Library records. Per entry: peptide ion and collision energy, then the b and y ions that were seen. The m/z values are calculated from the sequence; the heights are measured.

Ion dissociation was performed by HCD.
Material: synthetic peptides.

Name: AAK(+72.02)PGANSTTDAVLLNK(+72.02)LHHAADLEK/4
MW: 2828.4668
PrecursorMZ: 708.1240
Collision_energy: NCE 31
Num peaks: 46
143.081 160 b2+
147.113 413 y1+
220.629 17 b4++
288.155 19 y5++
341.680 62 b7++
343.198 999 b3+
385.196 128 b8++
389.239 210 y3+
440.250 45 b4+
460.733 35 y8++
517.275 19 y9++
558.318 67 y14+++
568.309 79 b6+
575.304 152 y5+
581.997 43 y15+++
637.346 43 b18+++
674.354 139 y11++
682.352 26 b7+
728.718 43 b20+++
730.896 365 y12++
769.384 11 b8+
783.400 192 y7+
787.438 717 y13++
797.415 38 y22+++
814.419 12 b23+++
829.766 480 y23+++
836.973 147 y14++
870.432 57 b9+
896.471 30 y24+++
898.973 23 b17++
920.458 129 y8+
930.005 342 y16++
971.479 37 b10+
980.529 113 y17++
1031.052 82 y18++
1033.542 65 y9+
1074.568 46 y19++
1086.506 16 b11+
1092.574 16 b20++
1131.590 43 y20++
1157.543 7 b12+
1167.108 8 y21++
1195.619 14 y22++
1233.659 15 y10+
1347.702 8 y11+
1573.870 18 y13+

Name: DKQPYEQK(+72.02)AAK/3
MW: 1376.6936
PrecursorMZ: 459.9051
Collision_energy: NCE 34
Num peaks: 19
145.097 29 y3++
147.113 669 y1+
218.150 721 y2+
244.129 655 b2+
289.187 771 y3+
309.184 30 y5++
372.188 999 b3+
381.177 26 b6++
469.241 680 b4+
489.303 845 y4+
503.764 75 y8++
545.264 65 b8++
617.362 730 y5+
632.304 209 b5+
746.404 933 y6+
761.346 107 b6+
889.405 47 b7+
909.468 162 y7+
1006.520 78 y8+

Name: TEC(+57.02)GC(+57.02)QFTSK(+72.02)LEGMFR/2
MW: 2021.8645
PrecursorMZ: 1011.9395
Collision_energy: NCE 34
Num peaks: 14
175.119 694 y1+
231.098 154 b2+
322.187 206 y2+
448.150 95 b4+
510.249 584 y4+
639.292 475 y5+
752.376 590 y6+
816.879 61 y13++
952.492 334 y7+
1039.524 651 y8+
1140.572 999 y9+
1287.640 736 y10+
1415.699 285 y11+
1632.751 97 y13+

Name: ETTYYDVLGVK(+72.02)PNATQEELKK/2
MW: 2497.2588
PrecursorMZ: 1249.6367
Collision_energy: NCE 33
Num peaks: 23
147.113 75 y1+
231.098 69 b2+
275.208 42 y2+
332.145 131 b3+
388.292 58 y3+
495.209 82 b4+
517.334 69 y4+
646.377 77 y5+
658.272 41 b5+
773.299 150 b6+
774.436 72 y6+
872.367 48 b7+
875.483 123 y7+
946.520 87 y8+
1042.473 48 b9+
1060.563 55 y9+
1157.616 999 y10+
1357.732 524 y11+
1456.801 90 y12+
1513.822 676 y13+
1626.906 281 y14+
1725.974 84 y15+
1841.001 74 y16+

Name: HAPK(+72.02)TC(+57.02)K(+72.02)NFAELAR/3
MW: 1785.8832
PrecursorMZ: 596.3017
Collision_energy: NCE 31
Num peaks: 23
175.119 636 y1+
209.103 437 b2+
246.156 118 y2+
253.640 60 b4++
280.164 9 y5++
304.164 100 b5++
353.698 42 y6++
359.240 284 y3+
488.283 415 y4+
506.272 273 b4+
541.258 34 b8++
559.320 999 y5+
590.793 164 y9++
607.320 103 b5+
706.388 756 y6+
714.832 21 b11++
789.901 46 y12++
820.431 565 y7+
967.467 15 b7+
1020.547 84 y8+
1081.510 67 b8+
1180.578 14 y9+
1281.626 25 y10+

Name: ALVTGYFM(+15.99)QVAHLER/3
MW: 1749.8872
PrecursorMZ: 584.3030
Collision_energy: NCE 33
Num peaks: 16
175.119 675 y1+
185.128 999 b2+
284.197 190 b3+
304.162 362 y2+
385.245 102 b4+
417.246 180 y3+
554.305 331 y4+
573.790 164 y9++
625.342 628 y5+
683.832 250 y11++
724.410 283 y6+
734.356 280 y12++
783.890 70 y13++
852.469 309 y7+
999.504 180 y8+
1146.572 100 y9+

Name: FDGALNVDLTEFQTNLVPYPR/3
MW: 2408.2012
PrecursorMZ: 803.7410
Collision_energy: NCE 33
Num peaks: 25
175.119 100 y1+
263.103 100 b2+
266.648 44 y4++
272.172 134 y2+
316.182 17 y5++
320.124 126 b3+
391.161 88 b4+
435.235 45 y3+
504.245 57 b5+
532.288 999 y4+
618.288 45 b6+
631.356 337 y5+
717.357 85 b7+
744.440 129 y6+
832.384 53 b8+
858.483 147 y7+
945.468 42 b9+
959.531 232 y8+
1046.515 27 b10+
1087.589 70 y9+
1175.558 61 b11+
1234.658 72 y10+
1322.626 14 b12+
1363.700 16 y11+
1464.748 19 y12+

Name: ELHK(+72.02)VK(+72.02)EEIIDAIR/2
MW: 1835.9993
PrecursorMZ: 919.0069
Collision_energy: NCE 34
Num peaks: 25
175.119 264 y1+
288.203 45 y2+
359.240 579 y3+
380.193 659 b3+
474.267 114 y4+
569.293 12 b8++
580.309 398 b4+
587.351 111 y5+
679.377 175 b5+
700.435 156 y6+
729.414 23 y11++
797.944 381 y12++
829.478 207 y7+
854.486 18 y13++
879.493 94 b6+
958.520 396 y8+
1008.536 64 b7+
1137.579 63 b8+
1158.636 960 y9+
1250.663 26 b9+
1257.705 999 y10+
1363.747 12 b10+
1457.821 638 y11+
1478.774 25 b11+
1594.880 47 y12+

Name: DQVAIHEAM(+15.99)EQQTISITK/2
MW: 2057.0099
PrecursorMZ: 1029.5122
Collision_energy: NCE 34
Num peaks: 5
244.093 727 b2+
248.160 365 y2+
343.161 999 b3+
414.198 473 b4+
448.277 467 y4+

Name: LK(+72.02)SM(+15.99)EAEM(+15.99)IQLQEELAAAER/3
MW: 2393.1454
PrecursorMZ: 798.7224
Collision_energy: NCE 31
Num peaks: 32
175.119 980 y1+
201.123 215 b3++
304.162 109 y2+
314.207 360 b2+
339.162 65 b5++
374.681 190 b6++
375.199 429 y3+
401.239 78 b3+
439.202 353 b7++
446.236 645 y4+
512.720 603 b8++
517.273 793 y5+
565.296 68 y10++
569.262 125 b9++
630.357 296 y6+
633.291 37 b10++
677.317 205 b5+
689.833 234 b11++
748.355 281 b6+
759.385 421 y13++
759.400 421 y7+
823.906 76 y14++
859.425 429 y15++
877.397 477 b7+
888.442 991 y8+
1016.501 999 y9+
1024.433 550 b8+
1129.585 777 y10+
1137.517 297 b9+
1257.643 314 y11+
1265.575 28 b10+
1370.727 25 y12+

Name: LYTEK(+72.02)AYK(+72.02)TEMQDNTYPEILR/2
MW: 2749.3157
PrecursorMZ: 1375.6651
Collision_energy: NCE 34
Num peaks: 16
175.119 477 y1+
277.155 197 b2+
288.203 153 y2+
378.202 121 b3+
401.287 138 y3+
627.382 999 y5+
790.446 253 y6+
891.493 141 y7+
1005.536 534 y8+
1120.563 341 y9+
1248.622 298 y10+
1379.662 344 y11+
1508.705 343 y12+
1609.753 611 y13+
1809.869 337 y14+
1972.932 277 y15+